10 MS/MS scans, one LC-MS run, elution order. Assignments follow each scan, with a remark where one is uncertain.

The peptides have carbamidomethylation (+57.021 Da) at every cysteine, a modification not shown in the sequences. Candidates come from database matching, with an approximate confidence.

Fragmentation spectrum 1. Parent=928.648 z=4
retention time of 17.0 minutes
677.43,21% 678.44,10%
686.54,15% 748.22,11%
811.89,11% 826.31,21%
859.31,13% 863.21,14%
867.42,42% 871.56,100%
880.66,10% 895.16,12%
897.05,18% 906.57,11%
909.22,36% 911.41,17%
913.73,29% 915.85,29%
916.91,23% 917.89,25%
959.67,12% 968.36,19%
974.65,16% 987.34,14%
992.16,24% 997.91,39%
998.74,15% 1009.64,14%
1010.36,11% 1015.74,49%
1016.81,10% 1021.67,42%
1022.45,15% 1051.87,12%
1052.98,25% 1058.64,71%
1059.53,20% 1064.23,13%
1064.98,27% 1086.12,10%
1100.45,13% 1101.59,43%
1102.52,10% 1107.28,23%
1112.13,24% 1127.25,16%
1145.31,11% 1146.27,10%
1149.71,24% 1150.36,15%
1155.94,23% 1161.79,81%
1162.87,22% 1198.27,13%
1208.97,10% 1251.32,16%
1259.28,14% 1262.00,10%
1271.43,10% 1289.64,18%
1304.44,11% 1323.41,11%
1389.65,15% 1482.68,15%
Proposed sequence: TEYQQAAAANSGSSGSSSTEGQGEQQQQQASGEKKE plus a calcium ion in place of two protons (+37.947 Da), site not determined [0.40]
Peak labels:
677.43,21% [y6] 678.44,10% [y6 M+1]
686.54,15% [none] 748.22,11% [y7]
811.89,11% [none] 826.31,21% [none]
859.31,13% [none] 863.21,14% [none]
867.42,42% [none] 871.56,100% [none]
880.66,10% [y16^2] 895.16,12% [none]
897.05,18% [none] 906.57,11% [none]
909.22,36% [none] 911.41,17% [none]
913.73,29% [none] 915.85,29% [none]
916.91,23% [none] 917.89,25% [none]
959.67,12% [none] 968.36,19% [none]
974.65,16% [none] 987.34,14% [none]
992.16,24% [none] 997.91,39% [y30^3]
998.74,15% [none] 1009.64,14% [none]
1010.36,11% [none] 1015.74,49% [none]
1016.81,10% [none] 1021.67,42% [y31^3]
1022.45,15% [none] 1051.87,12% [none]
1052.98,25% [none] 1058.64,71% [none]
1059.53,20% [none] 1064.23,13% [none]
1064.98,27% [none] 1086.12,10% [none]
1100.45,13% [none] 1101.59,43% [y20^2]
1102.52,10% [none] 1107.28,23% [none]
1112.13,24% [none] 1127.25,16% [none]
1145.31,11% [y21^2] 1146.27,10% [none]
1149.71,24% [none] 1150.36,15% [none]
1155.94,23% [none] 1161.79,81% [none]
1162.87,22% [none] 1198.27,13% [none]
1208.97,10% [none] 1251.32,16% [none]
1259.28,14% [none] 1262.00,10% [none]
1271.43,10% [none] 1289.64,18% [none]
1304.44,11% [none] 1323.41,11% [none]
1389.65,15% [y27^2] 1482.68,15% [b29^2 or a16]

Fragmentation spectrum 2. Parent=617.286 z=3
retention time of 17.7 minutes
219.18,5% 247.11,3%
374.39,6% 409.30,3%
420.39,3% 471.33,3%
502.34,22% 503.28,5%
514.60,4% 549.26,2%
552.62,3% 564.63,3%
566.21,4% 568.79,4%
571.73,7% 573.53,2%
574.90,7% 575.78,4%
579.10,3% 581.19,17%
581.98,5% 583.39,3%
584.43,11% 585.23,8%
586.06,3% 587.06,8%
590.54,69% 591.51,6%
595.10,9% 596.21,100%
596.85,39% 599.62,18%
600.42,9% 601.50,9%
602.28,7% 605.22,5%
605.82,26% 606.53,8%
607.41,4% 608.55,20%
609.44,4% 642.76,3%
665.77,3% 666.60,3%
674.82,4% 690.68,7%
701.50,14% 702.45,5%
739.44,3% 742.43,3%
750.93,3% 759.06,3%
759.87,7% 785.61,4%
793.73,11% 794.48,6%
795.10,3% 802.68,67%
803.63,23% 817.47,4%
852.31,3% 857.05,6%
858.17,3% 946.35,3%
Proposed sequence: M(ox)VSDAAKYEAEDKAQR + a sodium ion in place of a proton (+21.982 Da) (site open) [0.90]
Peak labels:
219.18,5% [a2] 247.11,3% [b2]
374.39,6% [none] 409.30,3% [none]
420.39,3% [none] 471.33,3% [none]
502.34,22% [y4] 503.28,5% [y4 M+1]
514.60,4% [none] 549.26,2% [none]
552.62,3% [none] 564.63,3% [none]
566.21,4% [none] 568.79,4% [none]
571.73,7% [none] 573.53,2% [none]
574.90,7% [none] 575.78,4% [none]
579.10,3% [none] 581.19,17% [none]
581.98,5% [none] 583.39,3% [none]
584.43,11% [none] 585.23,8% [none]
586.06,3% [none] 587.06,8% [none]
590.54,69% [none] 591.51,6% [none]
595.10,9% [b6-H2O] 596.21,100% [none]
596.85,39% [none] 599.62,18% [none]
600.42,9% [none] 601.50,9% [none]
602.28,7% [none] 605.22,5% [none]
605.82,26% [none] 606.53,8% [none]
607.41,4% [none] 608.55,20% [none]
609.44,4% [none] 642.76,3% [none]
665.77,3% [none] 666.60,3% [none]
674.82,4% [b12^2] 690.68,7% [none]
701.50,14% [none] 702.45,5% [none]
739.44,3% [none] 742.43,3% [none]
750.93,3% [none] 759.06,3% [none]
759.87,7% [none] 785.61,4% [none]
793.73,11% [y14-H2O^2 or y14-NH3^2] 794.48,6% [none]
795.10,3% [none] 802.68,67% [y14^2]
803.63,23% [none] 817.47,4% [y7]
852.31,3% [none] 857.05,6% [none]
858.17,3% [none] 946.35,3% [y8]

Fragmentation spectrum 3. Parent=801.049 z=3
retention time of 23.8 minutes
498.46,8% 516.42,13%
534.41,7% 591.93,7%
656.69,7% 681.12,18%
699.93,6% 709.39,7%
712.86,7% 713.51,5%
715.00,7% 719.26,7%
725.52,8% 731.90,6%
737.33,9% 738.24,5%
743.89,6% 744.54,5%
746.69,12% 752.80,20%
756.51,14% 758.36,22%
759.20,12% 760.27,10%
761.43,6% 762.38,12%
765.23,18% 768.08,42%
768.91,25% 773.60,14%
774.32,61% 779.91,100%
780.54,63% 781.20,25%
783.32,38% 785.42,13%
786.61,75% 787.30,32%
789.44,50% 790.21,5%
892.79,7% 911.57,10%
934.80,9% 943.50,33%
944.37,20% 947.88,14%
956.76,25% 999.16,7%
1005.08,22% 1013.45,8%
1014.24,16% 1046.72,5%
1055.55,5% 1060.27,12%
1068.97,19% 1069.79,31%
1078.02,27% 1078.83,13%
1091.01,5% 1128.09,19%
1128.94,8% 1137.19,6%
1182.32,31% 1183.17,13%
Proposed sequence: unidentified

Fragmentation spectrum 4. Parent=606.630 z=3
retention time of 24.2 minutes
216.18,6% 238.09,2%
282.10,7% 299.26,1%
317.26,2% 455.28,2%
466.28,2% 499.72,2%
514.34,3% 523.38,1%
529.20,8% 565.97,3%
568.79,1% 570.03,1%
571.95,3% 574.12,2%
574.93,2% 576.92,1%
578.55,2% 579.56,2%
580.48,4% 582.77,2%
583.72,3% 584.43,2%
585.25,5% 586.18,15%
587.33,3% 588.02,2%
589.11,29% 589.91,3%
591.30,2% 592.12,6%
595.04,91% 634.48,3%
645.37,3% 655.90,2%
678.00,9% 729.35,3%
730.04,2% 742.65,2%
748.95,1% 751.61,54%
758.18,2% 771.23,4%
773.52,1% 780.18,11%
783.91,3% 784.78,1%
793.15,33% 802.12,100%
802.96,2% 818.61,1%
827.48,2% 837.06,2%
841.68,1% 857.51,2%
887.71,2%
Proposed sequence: SQTFSTAADNQTQVGIK with a sodium ion in place of a proton (+21.982 Da) (unlocalised) [0.90]
Peak labels:
216.18,6% [b2] 238.09,2% [none]
282.10,7% [none] 299.26,1% [none]
317.26,2% [none] 455.28,2% [none]
466.28,2% [b9^2] 499.72,2% [none]
514.34,3% [b10-H2O^2] 523.38,1% [none]
529.20,8% [none] 565.97,3% [none]
568.79,1% [none] 570.03,1% [none]
571.95,3% [none] 574.12,2% [none]
574.93,2% [none] 576.92,1% [none]
578.55,2% [none] 579.56,2% [none]
580.48,4% [none] 582.77,2% [none]
583.72,3% [y11^2] 584.43,2% [none]
585.25,5% [none] 586.18,15% [none]
587.33,3% [none] 588.02,2% [none]
589.11,29% [none] 589.91,3% [none]
591.30,2% [none] 592.12,6% [none]
595.04,91% [none] 634.48,3% [none]
645.37,3% [y6] 655.90,2% [none]
678.00,9% [y13^2] 729.35,3% [none]
730.04,2% [none] 742.65,2% [none]
748.95,1% [none] 751.61,54% [y14^2 or b14^2]
758.18,2% [none] 771.23,4% [none]
773.52,1% [none] 780.18,11% [b15^2]
783.91,3% [none] 784.78,1% [none]
793.15,33% [y15-H2O^2] 802.12,100% [y15^2]
802.96,2% [none] 818.61,1% [none]
827.48,2% [none] 837.06,2% [none]
841.68,1% [none] 857.51,2% [none]
887.71,2% [none]

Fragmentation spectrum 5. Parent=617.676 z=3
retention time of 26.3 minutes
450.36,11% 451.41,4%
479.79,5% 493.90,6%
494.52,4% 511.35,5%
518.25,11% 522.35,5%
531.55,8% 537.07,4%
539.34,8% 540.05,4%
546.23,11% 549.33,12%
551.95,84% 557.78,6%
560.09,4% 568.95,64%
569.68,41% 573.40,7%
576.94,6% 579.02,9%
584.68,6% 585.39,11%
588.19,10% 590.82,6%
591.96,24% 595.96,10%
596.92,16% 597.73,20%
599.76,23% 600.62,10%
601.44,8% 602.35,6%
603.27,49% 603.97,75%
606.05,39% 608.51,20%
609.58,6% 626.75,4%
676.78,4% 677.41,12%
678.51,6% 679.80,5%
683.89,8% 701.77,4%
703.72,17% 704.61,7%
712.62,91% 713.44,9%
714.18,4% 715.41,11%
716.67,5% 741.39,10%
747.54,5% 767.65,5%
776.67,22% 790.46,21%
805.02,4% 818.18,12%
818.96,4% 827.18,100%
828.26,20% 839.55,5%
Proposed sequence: VVTKGDDKPVIQVQFR and a sodium ion in place of a proton (+21.982 Da), position not fixed by the fragments [0.90]
Peak labels:
450.36,11% [y3] 451.41,4% [y3 M+1]
479.79,5% [none] 493.90,6% [none]
494.52,4% [none] 511.35,5% [none]
518.25,11% [y13^3] 522.35,5% [none]
531.55,8% [none] 537.07,4% [none]
539.34,8% [none] 540.05,4% [none]
546.23,11% [none] 549.33,12% [y4]
551.95,84% [y14^3] 557.78,6% [none]
560.09,4% [none] 568.95,64% [none]
569.68,41% [none] 573.40,7% [none]
576.94,6% [none] 579.02,9% [none]
584.68,6% [none] 585.39,11% [none]
588.19,10% [b11^2] 590.82,6% [none]
591.96,24% [none] 595.96,10% [none]
596.92,16% [none] 597.73,20% [none]
599.76,23% [none] 600.62,10% [none]
601.44,8% [none] 602.35,6% [none]
603.27,49% [none] 603.97,75% [none]
606.05,39% [none] 608.51,20% [none]
609.58,6% [none] 626.75,4% [none]
676.78,4% [none] 677.41,12% [y5]
678.51,6% [y5 M+1] 679.80,5% [none]
683.89,8% [none] 701.77,4% [none]
703.72,17% [none] 704.61,7% [none]
712.62,91% [y12^2] 713.44,9% [none]
714.18,4% [none] 715.41,11% [none]
716.67,5% [none] 741.39,10% [none]
747.54,5% [none] 767.65,5% [none]
776.67,22% [y13^2] 790.46,21% [y6]
805.02,4% [none] 818.18,12% [none]
818.96,4% [none] 827.18,100% [y14^2]
828.26,20% [none] 839.55,5% [none]

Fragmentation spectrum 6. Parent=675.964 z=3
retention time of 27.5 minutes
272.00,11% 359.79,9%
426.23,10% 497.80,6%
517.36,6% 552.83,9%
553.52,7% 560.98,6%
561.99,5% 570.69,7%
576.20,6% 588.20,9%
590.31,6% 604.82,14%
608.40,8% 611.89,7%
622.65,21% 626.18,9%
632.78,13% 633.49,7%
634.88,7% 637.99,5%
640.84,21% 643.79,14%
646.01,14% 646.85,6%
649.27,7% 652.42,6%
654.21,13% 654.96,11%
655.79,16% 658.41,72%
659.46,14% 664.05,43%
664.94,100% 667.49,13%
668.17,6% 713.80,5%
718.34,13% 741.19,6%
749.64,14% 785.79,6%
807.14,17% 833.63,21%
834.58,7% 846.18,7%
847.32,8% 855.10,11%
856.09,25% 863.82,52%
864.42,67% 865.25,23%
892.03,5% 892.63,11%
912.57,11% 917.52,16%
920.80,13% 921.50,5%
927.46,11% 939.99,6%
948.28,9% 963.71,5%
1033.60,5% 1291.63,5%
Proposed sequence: WLNDNQEASLDEYNHR and a sodium ion in place of a proton (+21.982 Da), position not fixed by the fragments [0.90]
Peak labels:
272.00,11% [none] 359.79,9% [y5^2]
426.23,10% [y3] 497.80,6% [none]
517.36,6% [y8^2] 552.83,9% [y9^2]
553.52,7% [none] 560.98,6% [none]
561.99,5% [none] 570.69,7% [none]
576.20,6% [none] 588.20,9% [b10-H2O^2]
590.31,6% [none] 604.82,14% [none]
608.40,8% [none] 611.89,7% [none]
622.65,21% [none] 626.18,9% [none]
632.78,13% [none] 633.49,7% [none]
634.88,7% [none] 637.99,5% [none]
640.84,21% [none] 643.79,14% [none]
646.01,14% [b11-H2O^2] 646.85,6% [none]
649.27,7% [none] 652.42,6% [none]
654.21,13% [none] 654.96,11% [b11^2]
655.79,16% [none] 658.41,72% [none]
659.46,14% [none] 664.05,43% [none]
664.94,100% [none] 667.49,13% [none]
668.17,6% [none] 713.80,5% [none]
718.34,13% [y5] 741.19,6% [none]
749.64,14% [none] 785.79,6% [none]
807.14,17% [y13^2] 833.63,21% [none]
834.58,7% [none] 846.18,7% [none]
847.32,8% [none] 855.10,11% [y14-H2O^2]
856.09,25% [none] 863.82,52% [y14^2]
864.42,67% [none] 865.25,23% [none]
892.03,5% [none] 892.63,11% [none]
912.57,11% [none] 917.52,16% [b15-H2O^2]
920.80,13% [y15^2] 921.50,5% [none]
927.46,11% [none] 939.99,6% [none]
948.28,9% [none] 963.71,5% [none]
1033.60,5% [y8] 1291.63,5% [b11-NH3]

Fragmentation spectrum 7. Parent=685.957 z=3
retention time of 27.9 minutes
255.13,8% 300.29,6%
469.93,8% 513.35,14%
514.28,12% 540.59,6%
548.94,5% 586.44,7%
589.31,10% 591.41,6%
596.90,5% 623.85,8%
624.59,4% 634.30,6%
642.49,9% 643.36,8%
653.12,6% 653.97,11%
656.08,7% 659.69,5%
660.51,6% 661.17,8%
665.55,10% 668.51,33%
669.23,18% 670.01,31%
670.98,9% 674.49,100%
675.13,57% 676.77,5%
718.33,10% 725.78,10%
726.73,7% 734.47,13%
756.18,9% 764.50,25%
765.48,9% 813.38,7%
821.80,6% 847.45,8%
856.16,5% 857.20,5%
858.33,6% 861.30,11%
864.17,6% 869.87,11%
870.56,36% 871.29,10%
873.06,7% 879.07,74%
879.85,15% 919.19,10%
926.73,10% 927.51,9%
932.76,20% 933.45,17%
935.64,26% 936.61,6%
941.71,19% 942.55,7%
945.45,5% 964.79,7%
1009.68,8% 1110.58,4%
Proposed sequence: unknown

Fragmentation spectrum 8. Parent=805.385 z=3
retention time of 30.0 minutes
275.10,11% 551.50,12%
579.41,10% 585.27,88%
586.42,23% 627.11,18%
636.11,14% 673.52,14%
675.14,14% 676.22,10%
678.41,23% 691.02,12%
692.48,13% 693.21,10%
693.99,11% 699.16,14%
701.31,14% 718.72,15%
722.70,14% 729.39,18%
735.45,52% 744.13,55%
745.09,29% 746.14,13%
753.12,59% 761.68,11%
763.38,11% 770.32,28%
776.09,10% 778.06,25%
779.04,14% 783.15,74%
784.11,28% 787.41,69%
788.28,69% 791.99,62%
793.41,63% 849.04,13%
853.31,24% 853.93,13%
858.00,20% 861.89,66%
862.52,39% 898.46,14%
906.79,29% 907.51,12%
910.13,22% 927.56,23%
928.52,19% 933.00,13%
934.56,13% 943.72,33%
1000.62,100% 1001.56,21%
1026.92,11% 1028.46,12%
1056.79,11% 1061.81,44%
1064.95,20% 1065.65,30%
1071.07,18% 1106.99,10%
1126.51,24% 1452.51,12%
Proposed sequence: N(deam)GLENYAFSM(ox)KNTINDPNVAGK [0.95]
Calculated mass: 2413.1220 Da
Peak labels:
275.10,11% [y3] 551.50,12% [y15^3]
579.41,10% [none] 585.27,88% [y6]
586.42,23% [y6 M+1] 627.11,18% [none]
636.11,14% [y12^2] 673.52,14% [none]
675.14,14% [none] 676.22,10% [none]
678.41,23% [none] 691.02,12% [none]
692.48,13% [b6] 693.21,10% [none]
693.99,11% [b12^2] 699.16,14% [none]
701.31,14% [none] 718.72,15% [none]
722.70,14% [none] 729.39,18% [none]
735.45,52% [none] 744.13,55% [b13^2 or y14-H2O^2]
745.09,29% [none] 746.14,13% [none]
753.12,59% [y14^2] 761.68,11% [none]
763.38,11% [b7] 770.32,28% [none]
776.09,10% [none] 778.06,25% [none]
779.04,14% [none] 783.15,74% [none]
784.11,28% [none] 787.41,69% [none]
788.28,69% [none] 791.99,62% [b14-H2O^2]
793.41,63% [none] 849.04,13% [b15-H2O^2]
853.31,24% [none] 853.93,13% [none]
858.00,20% [b15^2] 861.89,66% [y16^2]
862.52,39% [none] 898.46,14% [none]
906.79,29% [none] 907.51,12% [none]
910.13,22% [none] 927.56,23% [y9]
928.52,19% [none] 933.00,13% [none]
934.56,13% [y17-H2O^2] 943.72,33% [y17^2]
1000.62,100% [y18^2] 1001.56,21% [none]
1026.92,11% [none] 1028.46,12% [y10]
1056.79,11% [none] 1061.81,44% [none]
1064.95,20% [y19^2] 1065.65,30% [none]
1071.07,18% [none] 1106.99,10% [none]
1126.51,24% [none] 1452.51,12% [none]

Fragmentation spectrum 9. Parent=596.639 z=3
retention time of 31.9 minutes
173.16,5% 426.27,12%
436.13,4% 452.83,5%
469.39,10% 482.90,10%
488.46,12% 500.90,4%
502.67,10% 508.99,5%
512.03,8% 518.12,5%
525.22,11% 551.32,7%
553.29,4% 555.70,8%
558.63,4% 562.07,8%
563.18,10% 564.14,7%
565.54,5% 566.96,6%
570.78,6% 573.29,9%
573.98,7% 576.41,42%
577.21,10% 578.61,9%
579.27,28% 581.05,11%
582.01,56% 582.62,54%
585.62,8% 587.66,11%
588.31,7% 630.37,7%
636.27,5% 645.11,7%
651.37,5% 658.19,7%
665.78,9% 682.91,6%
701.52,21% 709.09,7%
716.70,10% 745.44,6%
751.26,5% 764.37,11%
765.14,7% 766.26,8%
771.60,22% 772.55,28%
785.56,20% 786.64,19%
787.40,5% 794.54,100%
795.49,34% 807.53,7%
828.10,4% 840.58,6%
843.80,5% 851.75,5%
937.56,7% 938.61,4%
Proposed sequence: TVGELLAEPPQIAQQR + a calcium ion in place of two protons (+37.947 Da) (site open) [0.90]
Peak labels:
173.16,5% [a2] 426.27,12% [b8^2]
436.13,4% [none] 452.83,5% [none]
469.39,10% [y8^2] 482.90,10% [none]
488.46,12% [none] 500.90,4% [none]
502.67,10% [none] 508.99,5% [none]
512.03,8% [none] 518.12,5% [none]
525.22,11% [none] 551.32,7% [none]
553.29,4% [none] 555.70,8% [none]
558.63,4% [none] 562.07,8% [none]
563.18,10% [none] 564.14,7% [none]
565.54,5% [none] 566.96,6% [none]
570.78,6% [none] 573.29,9% [none]
573.98,7% [none] 576.41,42% [none]
577.21,10% [none] 578.61,9% [none]
579.27,28% [none] 581.05,11% [none]
582.01,56% [none] 582.62,54% [none]
585.62,8% [none] 587.66,11% [b11^2]
588.31,7% [y10^2] 630.37,7% [none]
636.27,5% [none] 645.11,7% [y11^2]
651.37,5% [none] 658.19,7% [none]
665.78,9% [none] 682.91,6% [none]
701.52,21% [y12^2] 709.09,7% [none]
716.70,10% [none] 745.44,6% [none]
751.26,5% [none] 764.37,11% [none]
765.14,7% [none] 766.26,8% [none]
771.60,22% [none] 772.55,28% [none]
785.56,20% [y14-H2O^2] 786.64,19% [none]
787.40,5% [none] 794.54,100% [y14^2]
795.49,34% [none] 807.53,7% [b15^2]
828.10,4% [none] 840.58,6% [y7]
843.80,5% [none] 851.75,5% [none]
937.56,7% [y8] 938.61,4% [y8 M+1]

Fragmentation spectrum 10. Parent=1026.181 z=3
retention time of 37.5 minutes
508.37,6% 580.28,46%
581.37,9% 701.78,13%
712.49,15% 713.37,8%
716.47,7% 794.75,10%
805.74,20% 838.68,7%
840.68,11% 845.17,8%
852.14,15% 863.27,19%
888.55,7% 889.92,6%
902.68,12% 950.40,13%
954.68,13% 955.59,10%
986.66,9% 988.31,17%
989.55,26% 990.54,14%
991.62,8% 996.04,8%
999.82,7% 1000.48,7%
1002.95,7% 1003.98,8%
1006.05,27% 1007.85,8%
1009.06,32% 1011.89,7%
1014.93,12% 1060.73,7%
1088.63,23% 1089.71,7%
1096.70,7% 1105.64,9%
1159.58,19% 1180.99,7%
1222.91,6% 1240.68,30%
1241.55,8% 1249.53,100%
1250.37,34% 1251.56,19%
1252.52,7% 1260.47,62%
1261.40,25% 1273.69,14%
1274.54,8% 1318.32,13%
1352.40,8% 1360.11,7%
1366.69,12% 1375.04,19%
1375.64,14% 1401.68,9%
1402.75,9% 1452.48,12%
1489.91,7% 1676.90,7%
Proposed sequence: NTINDPNVAGKLDDADKNAVTTAVEEALR with a sodium ion in place of a proton (+21.982 Da) (unlocalised) [0.40]
Peak labels:
508.37,6% [none] 580.28,46% [y11^2]
581.37,9% [none] 701.78,13% [none]
712.49,15% [none] 713.37,8% [none]
716.47,7% [y6] 794.75,10% [y15^2]
805.74,20% [none] 838.68,7% [b16^2]
840.68,11% [y24^3] 845.17,8% [none]
852.14,15% [none] 863.27,19% [y16^2]
888.55,7% [y8] 889.92,6% [none]
902.68,12% [b17^2] 950.40,13% [b18-H2O^2]
954.68,13% [y27^3] 955.59,10% [none]
986.66,9% [none] 988.31,17% [y28^3]
989.55,26% [y9] 990.54,14% [y9 M+1]
991.62,8% [none] 996.04,8% [none]
999.82,7% [none] 1000.48,7% [none]
1002.95,7% [none] 1003.98,8% [none]
1006.05,27% [none] 1007.85,8% [none]
1009.06,32% [none] 1011.89,7% [none]
1014.93,12% [none] 1060.73,7% [y20-H2O^2]
1088.63,23% [y10] 1089.71,7% [y10 M+1]
1096.70,7% [none] 1105.64,9% [none]
1159.58,19% [y11] 1180.99,7% [b23^2]
1222.91,6% [none] 1240.68,30% [none]
1241.55,8% [none] 1249.53,100% [none]
1250.37,34% [none] 1251.56,19% [none]
1252.52,7% [none] 1260.47,62% [y24^2]
1261.40,25% [none] 1273.69,14% [y12]
1274.54,8% [y12 M+1] 1318.32,13% [none]
1352.40,8% [none] 1360.11,7% [b26^2]
1366.69,12% [none] 1375.04,19% [y26^2]
1375.64,14% [none] 1401.68,9% [y13]
1402.75,9% [y13 M+1] 1452.48,12% [none]
1489.91,7% [b14] 1676.90,7% [none]

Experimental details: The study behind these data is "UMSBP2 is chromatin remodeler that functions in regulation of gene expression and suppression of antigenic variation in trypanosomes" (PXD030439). Sample origin: Trypanosoma brucei. Conditions of this sample: material: cell lysate; treatment: affinity pull-down with TbUMSBP2 bait; extract: high-salt eluate, SDS-PAGE gel band, tryptic digest. Enzyme: trypsin. Data were collected with CID fragmentation on LTQ Orbitrap. Fragment masses are of low resolution, good to about 0.5 m/z.